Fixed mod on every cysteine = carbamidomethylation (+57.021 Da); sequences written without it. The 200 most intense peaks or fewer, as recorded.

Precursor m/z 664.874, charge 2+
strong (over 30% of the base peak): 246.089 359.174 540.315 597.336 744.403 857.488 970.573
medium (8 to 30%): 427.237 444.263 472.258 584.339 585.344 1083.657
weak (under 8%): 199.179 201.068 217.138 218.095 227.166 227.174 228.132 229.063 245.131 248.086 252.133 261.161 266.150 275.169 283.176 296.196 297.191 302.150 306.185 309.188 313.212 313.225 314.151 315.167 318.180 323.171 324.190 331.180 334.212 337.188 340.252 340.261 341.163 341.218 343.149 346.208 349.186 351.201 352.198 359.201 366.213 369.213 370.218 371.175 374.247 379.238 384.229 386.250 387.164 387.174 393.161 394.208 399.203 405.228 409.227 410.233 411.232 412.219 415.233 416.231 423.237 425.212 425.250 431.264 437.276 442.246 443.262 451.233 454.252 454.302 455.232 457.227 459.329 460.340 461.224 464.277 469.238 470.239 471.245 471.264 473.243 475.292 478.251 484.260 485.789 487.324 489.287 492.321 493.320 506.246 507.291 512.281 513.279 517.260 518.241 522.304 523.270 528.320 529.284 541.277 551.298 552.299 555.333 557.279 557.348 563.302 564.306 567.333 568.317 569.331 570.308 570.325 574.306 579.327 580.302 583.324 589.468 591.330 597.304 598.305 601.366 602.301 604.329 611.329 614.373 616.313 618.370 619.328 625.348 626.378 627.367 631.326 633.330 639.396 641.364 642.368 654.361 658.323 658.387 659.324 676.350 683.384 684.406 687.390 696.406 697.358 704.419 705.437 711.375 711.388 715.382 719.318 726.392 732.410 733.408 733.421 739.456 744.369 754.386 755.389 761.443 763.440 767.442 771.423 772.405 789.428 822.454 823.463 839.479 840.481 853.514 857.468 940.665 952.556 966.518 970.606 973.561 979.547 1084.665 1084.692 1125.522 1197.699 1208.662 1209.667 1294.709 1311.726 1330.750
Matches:
1. MNLILFGPPAAGK (prob. 99%)
Chemical formula: C62H101N15O15S
Theoretical neutral mass: 1327.7322 Da
Bond coverage: 10 of 12
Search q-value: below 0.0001
Source protein: Adenylate kinase (adk, B8H4F5)
Residues: 1-13
Observed mass: 1327.733 Da
Order not fixed by the main ion series: A11-K13
Peak assignments:
m/z 199.179: int LI-CO
m/z 218.095: a2
m/z 227.174: int LI
m/z 228.132: int NL
m/z 229.063: b2-NH3
m/z 246.089: b2
m/z 252.133: int GPP
m/z 261.161: int LF
m/z 266.150: int PPA
m/z 275.169: y3
m/z 302.150: int FGP
m/z 318.180: int LFG
m/z 323.171: int GPPA
m/z 331.180: a3
m/z 337.188: int PPAA
m/z 340.261: int LIL
m/z 341.163: b3-H2O
m/z 341.218: int NLI
m/z 346.208: y4
m/z 359.174: b3
m/z 394.208: int PPAAG
m/z 399.203: int FGPP
m/z 415.233: int LFGP
m/z 431.264: int ILFG
m/z 443.262: y5
m/z 444.263: a4
m/z 454.252: b4-H2O
m/z 454.302: int NLIL
m/z 455.232: b4-NH3
m/z 472.258: b4
m/z 485.789: y10++
m/z 540.315: y6
m/z 567.333: b5-H2O
m/z 568.317: b5-NH3
m/z 597.336: y7
m/z 704.419: a6
m/z 715.382: b6-NH3
m/z 732.410: b6
m/z 733.408: b6 iso1
m/z 744.403: y8
m/z 771.423: b7-H2O
m/z 772.405: b7-NH3
m/z 789.428: b7
m/z 857.488: y9
m/z 966.518: b9-NH3
m/z 970.573: y10
m/z 1083.657: y11
m/z 1084.665: y11 iso1
m/z 1197.699: y12

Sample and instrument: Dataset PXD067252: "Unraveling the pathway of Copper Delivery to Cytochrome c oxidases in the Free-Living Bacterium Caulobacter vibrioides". The sample was obtained from Caulobacter vibrioides NA1000. Conditions of this sample: strain: NA1000; material: whole cells. The digest was prepared with trypsin. Instrument of acquisition: timsTOF Pro.